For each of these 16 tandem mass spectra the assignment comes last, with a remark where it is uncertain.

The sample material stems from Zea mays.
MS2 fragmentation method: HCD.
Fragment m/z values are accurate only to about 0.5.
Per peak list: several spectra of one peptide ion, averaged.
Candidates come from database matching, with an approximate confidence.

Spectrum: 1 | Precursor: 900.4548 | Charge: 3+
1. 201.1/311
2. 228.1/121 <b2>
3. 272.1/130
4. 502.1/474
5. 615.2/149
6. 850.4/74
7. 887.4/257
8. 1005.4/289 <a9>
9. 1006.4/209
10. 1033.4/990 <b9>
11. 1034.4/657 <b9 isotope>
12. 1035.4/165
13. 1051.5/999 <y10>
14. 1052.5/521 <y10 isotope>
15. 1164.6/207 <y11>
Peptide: RAEPFDGIFPQ[Deamidated]M[Oxidation]ELPVAVSSQVHK, 40%; alternatively RAEPFDGIFPQM[Oxidation]ELPVAVSSQ[Deamidated]VHK, 15%
Same sequence; the site is what is uncertain.

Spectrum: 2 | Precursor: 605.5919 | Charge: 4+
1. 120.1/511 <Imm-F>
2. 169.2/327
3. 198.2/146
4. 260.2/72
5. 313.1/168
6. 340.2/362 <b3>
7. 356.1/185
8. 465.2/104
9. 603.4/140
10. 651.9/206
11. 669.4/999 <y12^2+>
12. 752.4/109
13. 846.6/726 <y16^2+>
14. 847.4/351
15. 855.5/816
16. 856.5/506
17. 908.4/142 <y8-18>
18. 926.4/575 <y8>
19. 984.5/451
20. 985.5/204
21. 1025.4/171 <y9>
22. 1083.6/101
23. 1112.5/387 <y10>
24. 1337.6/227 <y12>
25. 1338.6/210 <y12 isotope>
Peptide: LLLLFKPVSAPQSVSNNHLGER, 90%
Bonds covered: 6 of 21

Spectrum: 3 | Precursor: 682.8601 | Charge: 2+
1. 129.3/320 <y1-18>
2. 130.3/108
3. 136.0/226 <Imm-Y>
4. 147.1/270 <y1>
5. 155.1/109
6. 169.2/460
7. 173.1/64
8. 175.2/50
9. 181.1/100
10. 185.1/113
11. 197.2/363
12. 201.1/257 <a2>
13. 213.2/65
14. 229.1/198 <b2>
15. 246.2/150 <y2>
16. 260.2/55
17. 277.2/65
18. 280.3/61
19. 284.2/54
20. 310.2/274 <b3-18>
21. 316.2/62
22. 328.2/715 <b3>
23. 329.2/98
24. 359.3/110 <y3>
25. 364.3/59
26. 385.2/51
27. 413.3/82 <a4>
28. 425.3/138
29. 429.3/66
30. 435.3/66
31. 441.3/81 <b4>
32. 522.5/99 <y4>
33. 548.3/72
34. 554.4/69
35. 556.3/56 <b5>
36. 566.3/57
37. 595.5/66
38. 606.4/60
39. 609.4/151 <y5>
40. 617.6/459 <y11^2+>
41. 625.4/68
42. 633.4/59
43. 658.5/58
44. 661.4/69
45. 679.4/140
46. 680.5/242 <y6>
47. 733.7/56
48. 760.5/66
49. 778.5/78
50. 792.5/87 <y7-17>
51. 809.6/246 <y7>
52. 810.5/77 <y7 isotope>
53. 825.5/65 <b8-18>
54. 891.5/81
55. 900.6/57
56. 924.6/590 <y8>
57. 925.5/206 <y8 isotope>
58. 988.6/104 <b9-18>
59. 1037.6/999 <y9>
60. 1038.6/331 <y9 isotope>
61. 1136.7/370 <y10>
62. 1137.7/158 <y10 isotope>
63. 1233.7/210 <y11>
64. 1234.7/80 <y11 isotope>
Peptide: MPVLDEASYLVK, 99%
Bonds covered: 11 of 11

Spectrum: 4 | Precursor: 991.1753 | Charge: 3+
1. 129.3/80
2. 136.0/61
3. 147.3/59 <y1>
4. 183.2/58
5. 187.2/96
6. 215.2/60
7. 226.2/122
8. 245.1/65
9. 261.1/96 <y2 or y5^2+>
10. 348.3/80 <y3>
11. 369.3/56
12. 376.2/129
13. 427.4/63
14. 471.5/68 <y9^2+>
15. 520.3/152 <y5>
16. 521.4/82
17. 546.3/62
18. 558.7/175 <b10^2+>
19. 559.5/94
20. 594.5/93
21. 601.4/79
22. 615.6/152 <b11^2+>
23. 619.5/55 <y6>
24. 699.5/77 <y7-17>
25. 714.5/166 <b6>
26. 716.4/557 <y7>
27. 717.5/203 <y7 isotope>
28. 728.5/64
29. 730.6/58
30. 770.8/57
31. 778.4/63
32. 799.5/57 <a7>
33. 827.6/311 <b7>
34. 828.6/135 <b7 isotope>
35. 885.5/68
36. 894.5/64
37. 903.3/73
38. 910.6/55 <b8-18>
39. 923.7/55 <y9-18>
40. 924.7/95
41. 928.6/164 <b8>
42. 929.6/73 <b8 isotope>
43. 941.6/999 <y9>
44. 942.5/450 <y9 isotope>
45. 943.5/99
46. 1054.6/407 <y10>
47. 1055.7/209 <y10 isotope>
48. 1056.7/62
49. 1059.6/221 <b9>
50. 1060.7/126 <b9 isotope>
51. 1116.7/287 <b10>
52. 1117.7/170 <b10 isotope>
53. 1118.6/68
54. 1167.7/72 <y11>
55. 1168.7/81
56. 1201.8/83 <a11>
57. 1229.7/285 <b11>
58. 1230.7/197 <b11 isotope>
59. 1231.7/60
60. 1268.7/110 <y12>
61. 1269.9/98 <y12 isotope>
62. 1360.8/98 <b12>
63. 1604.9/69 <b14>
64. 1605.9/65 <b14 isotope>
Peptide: RDVETILTMGIMEDVTIIPQPVGDSNK, 99%
Bonds covered: 17 of 26

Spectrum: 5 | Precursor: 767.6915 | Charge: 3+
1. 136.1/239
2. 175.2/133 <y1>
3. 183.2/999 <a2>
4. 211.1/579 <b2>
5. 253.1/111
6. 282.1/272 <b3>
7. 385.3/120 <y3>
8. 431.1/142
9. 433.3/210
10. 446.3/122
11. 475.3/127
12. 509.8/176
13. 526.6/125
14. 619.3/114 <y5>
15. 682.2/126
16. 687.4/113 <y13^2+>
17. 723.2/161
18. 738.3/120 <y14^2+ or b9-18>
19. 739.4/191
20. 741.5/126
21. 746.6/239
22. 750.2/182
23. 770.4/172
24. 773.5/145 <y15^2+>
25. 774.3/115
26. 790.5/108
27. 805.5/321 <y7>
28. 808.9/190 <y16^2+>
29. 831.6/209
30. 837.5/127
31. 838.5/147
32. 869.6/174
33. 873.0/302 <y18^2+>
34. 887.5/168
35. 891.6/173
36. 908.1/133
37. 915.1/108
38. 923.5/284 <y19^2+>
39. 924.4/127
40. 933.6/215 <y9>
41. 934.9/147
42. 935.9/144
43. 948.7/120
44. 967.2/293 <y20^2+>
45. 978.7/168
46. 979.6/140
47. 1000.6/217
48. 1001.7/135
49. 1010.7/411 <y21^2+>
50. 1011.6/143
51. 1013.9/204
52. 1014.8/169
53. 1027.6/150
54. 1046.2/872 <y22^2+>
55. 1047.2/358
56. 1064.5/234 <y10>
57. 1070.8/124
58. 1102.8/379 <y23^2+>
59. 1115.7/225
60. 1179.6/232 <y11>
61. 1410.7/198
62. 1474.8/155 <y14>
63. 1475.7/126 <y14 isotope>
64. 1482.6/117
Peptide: PLASSTGAAATGHDMGAGEM[Oxidation]SPLR, 98%
Bonds covered: 17 of 23

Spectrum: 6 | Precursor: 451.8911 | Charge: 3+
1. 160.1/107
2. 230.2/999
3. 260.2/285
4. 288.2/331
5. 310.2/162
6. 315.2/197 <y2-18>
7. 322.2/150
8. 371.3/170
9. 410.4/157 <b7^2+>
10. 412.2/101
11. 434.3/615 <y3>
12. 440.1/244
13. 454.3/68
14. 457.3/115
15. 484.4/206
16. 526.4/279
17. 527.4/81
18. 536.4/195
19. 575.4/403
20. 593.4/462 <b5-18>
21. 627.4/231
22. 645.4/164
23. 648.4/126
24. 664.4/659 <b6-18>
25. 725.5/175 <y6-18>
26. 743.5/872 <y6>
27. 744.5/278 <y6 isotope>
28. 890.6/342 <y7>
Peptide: QFTSFAHTTWK, 90%
Bonds covered: 4 of 10

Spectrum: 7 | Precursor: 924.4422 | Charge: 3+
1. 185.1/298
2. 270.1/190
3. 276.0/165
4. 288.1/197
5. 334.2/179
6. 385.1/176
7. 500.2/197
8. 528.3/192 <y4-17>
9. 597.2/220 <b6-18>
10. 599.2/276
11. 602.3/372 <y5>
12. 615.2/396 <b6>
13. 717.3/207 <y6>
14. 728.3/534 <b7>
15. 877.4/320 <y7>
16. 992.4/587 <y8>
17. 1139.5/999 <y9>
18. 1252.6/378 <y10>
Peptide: LEDADALIDSVETFIFDC[Carbamidomethyl]DGVIWK, 90%
Bonds covered: 8 of 23

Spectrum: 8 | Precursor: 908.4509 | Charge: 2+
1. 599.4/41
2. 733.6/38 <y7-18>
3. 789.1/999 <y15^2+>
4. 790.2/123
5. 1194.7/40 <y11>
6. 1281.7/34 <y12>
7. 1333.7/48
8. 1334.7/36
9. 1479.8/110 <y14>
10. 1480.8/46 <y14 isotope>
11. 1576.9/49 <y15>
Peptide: PAAPPTSSQPMPPSPEPK, 60%

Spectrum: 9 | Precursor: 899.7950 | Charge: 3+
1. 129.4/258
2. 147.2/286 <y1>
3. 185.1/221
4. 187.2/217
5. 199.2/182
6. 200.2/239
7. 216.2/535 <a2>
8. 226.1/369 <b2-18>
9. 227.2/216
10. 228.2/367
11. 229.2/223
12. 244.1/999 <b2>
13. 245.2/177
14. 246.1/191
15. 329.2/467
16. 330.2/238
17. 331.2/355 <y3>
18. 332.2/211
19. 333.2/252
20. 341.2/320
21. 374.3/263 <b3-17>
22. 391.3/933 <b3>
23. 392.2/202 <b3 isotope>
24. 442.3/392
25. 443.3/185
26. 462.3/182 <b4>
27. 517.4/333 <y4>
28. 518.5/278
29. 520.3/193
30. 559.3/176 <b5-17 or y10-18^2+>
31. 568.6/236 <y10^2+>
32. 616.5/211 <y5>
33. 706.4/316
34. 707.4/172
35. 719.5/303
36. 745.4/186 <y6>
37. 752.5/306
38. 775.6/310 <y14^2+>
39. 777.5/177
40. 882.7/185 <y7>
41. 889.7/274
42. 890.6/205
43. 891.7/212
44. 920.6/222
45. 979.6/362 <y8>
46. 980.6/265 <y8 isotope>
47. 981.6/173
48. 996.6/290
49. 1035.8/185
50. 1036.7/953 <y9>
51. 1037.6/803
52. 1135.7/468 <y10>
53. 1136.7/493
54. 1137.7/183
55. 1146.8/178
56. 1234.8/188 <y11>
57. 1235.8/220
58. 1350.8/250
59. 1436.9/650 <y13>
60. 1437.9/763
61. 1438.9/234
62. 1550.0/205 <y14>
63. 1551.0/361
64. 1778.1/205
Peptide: NEFANMTINLISDVVGPHEVWALK, 99%
Bonds covered: 15 of 23

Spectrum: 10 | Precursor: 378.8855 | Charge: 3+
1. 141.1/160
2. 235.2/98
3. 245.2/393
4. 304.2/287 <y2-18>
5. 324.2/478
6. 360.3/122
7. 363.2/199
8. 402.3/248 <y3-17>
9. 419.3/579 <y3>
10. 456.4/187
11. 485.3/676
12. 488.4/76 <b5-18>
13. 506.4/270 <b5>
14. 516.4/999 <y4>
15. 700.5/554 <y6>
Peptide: LPSHALPPFR, 90%
Bonds covered: 4 of 9

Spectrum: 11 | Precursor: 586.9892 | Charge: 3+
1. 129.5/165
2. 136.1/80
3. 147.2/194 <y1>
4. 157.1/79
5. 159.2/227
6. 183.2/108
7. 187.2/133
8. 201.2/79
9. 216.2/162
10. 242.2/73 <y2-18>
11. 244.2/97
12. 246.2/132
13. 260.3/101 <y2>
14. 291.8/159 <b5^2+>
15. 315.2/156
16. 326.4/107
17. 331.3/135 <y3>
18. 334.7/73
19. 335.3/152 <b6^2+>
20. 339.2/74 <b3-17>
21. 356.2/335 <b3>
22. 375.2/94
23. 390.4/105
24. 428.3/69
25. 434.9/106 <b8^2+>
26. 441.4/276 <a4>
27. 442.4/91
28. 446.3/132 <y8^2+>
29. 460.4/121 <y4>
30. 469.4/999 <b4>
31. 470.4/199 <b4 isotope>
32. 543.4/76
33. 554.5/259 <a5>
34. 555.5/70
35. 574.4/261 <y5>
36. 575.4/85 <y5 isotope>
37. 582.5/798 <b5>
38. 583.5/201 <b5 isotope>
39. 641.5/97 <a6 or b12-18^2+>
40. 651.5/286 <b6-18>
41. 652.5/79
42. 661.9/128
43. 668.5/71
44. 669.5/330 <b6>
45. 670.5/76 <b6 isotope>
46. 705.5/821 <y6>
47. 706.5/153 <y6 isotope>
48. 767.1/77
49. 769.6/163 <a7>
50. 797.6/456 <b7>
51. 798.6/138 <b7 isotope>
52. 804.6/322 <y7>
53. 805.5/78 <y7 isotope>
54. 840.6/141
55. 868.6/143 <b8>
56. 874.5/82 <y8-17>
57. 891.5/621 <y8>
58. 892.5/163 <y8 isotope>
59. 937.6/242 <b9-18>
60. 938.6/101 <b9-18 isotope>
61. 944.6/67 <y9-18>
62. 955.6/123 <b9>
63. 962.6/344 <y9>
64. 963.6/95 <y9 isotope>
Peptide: RAQLLSQASVMNEALK, 99%
Bonds covered: 13 of 15

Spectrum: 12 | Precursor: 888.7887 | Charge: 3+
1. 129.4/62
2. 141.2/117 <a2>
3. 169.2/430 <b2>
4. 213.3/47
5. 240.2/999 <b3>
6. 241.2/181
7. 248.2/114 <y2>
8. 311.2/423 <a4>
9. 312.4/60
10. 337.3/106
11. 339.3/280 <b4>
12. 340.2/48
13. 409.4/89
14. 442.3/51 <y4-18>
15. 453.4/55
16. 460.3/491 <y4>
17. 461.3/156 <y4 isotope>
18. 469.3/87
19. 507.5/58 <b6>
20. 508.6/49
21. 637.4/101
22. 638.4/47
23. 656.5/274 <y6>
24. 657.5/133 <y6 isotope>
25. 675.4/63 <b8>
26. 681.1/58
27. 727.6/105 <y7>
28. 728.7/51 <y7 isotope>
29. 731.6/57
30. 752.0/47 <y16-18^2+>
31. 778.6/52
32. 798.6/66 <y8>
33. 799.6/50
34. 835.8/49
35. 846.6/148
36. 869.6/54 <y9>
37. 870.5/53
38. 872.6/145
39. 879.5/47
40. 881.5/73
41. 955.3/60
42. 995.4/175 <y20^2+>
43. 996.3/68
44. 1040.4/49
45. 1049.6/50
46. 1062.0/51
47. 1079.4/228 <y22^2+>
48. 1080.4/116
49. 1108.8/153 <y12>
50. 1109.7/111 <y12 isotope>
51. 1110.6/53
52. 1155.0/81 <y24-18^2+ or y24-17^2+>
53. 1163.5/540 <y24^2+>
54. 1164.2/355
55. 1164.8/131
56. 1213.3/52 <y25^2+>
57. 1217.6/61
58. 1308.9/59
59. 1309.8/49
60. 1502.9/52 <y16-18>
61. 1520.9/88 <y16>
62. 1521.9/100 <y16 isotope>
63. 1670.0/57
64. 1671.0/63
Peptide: PAAVPAPAPEN[Deamidated]KPDAEPAAAAAPVPDTK, 99%
Bonds covered: 13 of 27

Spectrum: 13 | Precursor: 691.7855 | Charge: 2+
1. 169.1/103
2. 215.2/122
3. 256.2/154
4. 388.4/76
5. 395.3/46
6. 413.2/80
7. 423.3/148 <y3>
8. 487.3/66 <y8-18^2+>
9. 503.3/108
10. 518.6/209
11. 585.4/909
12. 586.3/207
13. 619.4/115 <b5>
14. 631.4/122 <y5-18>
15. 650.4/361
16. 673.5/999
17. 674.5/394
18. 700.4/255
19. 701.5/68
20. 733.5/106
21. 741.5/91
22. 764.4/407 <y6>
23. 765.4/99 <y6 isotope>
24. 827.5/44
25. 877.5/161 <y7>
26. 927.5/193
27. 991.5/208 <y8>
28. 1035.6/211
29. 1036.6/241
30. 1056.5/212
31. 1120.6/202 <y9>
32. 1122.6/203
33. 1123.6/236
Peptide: MMENIDPEEM[Oxidation]K, 90%
Bonds covered: 5 of 10

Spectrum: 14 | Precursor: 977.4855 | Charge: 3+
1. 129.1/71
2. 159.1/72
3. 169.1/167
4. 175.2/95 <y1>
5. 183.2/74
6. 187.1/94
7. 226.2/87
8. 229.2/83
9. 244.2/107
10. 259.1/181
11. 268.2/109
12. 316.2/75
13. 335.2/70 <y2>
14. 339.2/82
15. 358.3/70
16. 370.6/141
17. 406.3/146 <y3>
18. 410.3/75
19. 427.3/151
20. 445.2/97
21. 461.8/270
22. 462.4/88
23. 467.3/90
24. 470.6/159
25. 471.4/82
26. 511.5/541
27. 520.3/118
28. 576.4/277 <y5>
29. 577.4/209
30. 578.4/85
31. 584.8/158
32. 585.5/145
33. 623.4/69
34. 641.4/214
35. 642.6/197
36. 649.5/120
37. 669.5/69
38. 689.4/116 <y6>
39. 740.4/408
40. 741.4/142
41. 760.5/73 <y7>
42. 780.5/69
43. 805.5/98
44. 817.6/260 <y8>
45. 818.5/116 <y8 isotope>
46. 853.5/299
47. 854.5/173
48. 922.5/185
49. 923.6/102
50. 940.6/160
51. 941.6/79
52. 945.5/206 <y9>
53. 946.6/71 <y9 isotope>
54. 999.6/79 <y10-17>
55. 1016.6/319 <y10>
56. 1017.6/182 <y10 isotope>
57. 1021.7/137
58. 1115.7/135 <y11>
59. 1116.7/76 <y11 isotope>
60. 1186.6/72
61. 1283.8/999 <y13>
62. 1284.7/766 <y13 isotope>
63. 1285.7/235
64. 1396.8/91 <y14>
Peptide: [Acetyl]-MAENATAVLSVEEM[Oxidation]LPAVAQGAIGIAC[Carbamidomethyl]R, 50%; alternatively [Acetyl]-M[Oxidation]AENATAVLSVEEMLPAVAQGAIGIAC[Carbamidomethyl]R, 40%
Same sequence; the site is what is uncertain.

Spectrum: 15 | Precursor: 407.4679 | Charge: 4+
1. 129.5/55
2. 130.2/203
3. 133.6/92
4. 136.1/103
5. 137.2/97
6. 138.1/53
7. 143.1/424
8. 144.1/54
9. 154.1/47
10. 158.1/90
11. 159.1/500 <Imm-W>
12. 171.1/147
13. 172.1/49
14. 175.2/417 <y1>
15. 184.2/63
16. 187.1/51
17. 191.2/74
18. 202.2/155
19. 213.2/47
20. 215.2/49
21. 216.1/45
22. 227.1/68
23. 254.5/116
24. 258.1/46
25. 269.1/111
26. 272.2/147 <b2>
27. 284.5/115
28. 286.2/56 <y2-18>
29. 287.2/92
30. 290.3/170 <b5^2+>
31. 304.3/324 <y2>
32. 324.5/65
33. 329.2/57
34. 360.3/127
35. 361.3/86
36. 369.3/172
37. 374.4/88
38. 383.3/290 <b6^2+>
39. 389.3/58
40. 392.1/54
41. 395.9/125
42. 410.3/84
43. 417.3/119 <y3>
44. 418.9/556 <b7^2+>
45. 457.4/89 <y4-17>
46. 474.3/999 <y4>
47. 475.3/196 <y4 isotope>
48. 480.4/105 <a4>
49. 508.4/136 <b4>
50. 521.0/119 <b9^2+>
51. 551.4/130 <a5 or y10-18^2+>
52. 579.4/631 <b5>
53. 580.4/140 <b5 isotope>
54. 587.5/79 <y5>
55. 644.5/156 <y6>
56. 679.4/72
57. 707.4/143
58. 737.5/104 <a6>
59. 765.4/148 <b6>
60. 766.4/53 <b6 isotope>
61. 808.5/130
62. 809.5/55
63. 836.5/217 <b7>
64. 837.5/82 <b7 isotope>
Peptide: RDHVAWAFGLGLER, 99%
Bonds covered: 11 of 13

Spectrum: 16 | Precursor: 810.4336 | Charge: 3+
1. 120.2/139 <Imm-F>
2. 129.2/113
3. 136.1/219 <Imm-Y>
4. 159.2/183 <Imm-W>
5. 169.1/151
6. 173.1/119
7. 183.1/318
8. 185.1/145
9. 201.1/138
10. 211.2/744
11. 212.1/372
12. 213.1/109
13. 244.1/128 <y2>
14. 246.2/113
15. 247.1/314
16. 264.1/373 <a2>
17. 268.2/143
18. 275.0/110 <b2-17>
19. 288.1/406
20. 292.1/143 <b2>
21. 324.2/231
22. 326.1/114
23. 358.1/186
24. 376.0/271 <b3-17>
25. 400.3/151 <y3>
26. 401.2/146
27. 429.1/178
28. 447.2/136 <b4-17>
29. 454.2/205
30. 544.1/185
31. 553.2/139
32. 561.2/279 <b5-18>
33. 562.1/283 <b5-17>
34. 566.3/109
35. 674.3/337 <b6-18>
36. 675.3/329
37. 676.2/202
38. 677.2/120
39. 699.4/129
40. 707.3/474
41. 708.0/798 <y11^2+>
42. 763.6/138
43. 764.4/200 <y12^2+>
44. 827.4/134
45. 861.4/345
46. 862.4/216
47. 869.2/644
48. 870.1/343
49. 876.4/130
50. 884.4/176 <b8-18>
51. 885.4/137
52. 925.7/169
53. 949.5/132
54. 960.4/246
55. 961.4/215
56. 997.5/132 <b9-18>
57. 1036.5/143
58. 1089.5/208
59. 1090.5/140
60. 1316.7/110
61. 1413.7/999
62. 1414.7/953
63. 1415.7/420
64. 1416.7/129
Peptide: QYTADIPLIPNLEVWFQ[Deamidated]RPK, 90%; alternatively QYTADIPLIPN[Deamidated]LEVWFQRPK, 10%
Same sequence; the site is what is uncertain.
Bonds covered: 5 of 19